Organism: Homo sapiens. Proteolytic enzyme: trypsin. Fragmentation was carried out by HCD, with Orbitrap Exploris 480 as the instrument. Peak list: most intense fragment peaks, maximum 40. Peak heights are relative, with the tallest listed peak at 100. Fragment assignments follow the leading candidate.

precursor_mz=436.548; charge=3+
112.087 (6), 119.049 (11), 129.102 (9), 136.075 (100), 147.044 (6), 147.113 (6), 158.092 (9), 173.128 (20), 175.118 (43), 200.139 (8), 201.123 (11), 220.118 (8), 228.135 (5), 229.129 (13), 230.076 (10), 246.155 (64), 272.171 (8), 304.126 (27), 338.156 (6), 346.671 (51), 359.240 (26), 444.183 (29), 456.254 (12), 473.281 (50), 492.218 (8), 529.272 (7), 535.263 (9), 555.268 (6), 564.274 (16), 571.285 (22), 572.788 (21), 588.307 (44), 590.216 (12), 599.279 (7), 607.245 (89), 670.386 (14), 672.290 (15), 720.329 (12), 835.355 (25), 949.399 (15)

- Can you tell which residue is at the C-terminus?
  Arginine [R].

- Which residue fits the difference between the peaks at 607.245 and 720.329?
  The spacing comes out at 113.084. That corresponds to leucine or isoleucine (L/I), residue mass 113.084.

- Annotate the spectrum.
  136.075 Y immonium
607.245 b5
246.155 y2
473.281 y4
588.307 y5
175.118 y1
444.183 GRDD internal
304.126 b5(2+)
359.240 y3
835.355 b7
571.285 y5-NH3
572.788 y10(2+)
564.274 y10-NH3(2+)
949.399 b8
229.129 y2-NH3
720.329 b6
590.216 b5-NH3
456.254 y4-NH3
230.076 DN internal
158.092 y1-NH3
492.218 b4
200.139 NI-CO internal
112.087 R-NH3 immonium
228.135 NI internal

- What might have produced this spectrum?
  1) YGRDDIDNIAR - secure, 99%